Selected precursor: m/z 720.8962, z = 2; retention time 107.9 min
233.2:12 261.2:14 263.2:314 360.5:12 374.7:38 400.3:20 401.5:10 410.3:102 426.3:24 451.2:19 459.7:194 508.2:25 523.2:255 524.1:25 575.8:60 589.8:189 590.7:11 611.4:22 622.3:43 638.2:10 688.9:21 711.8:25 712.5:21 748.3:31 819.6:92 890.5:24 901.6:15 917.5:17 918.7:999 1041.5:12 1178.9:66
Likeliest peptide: (tmt)-GIPNHAVPYPF
Posterior probability: 99%
Monoisotopic mass: 1439.7764 Da
Precursor error: +1.0 ppm
Explained intensity: 92%
Backbone bonds with an ion: 7 of 10
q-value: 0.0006
Protein: dihydropyrimidine dehydrogenase (NADP(+)) (PAPYR_7651, A0ABQ8UI72)
Residues: 970-980
Neutral mass: 1439.778 Da
Ion assignments: {"263.2": "y2", "374.7": "b5^2", "400.3": "b2", "410.3": "b6^2", "426.3": "y3", "459.7": "b7^2", "508.2": "b8^2", "523.2": "y4", "524.1": "y4 13C", "589.8": "b9^2", "611.4": "b4", "622.3": "y5", "711.8": "p-H2O^2", "748.3": "b5", "819.6": "b6", "890.5": "a7", "901.6": "b7-NH3", "918.7": "b7", "1178.9": "b9"}

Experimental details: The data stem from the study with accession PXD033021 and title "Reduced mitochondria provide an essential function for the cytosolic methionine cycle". Material from Paratrimastix pyriformis was analysed. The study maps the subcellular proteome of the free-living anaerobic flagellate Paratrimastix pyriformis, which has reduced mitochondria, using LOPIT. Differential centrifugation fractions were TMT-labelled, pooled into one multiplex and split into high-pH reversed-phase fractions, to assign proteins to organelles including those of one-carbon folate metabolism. The sample: material: cells; tmt channels: differential centrifugation subcellular fractions (LOPIT). Protease for the digest: trypsin. Acquisition: CID on Orbitrap Fusion. The fragment scans are low resolution (about ±0.5 m/z).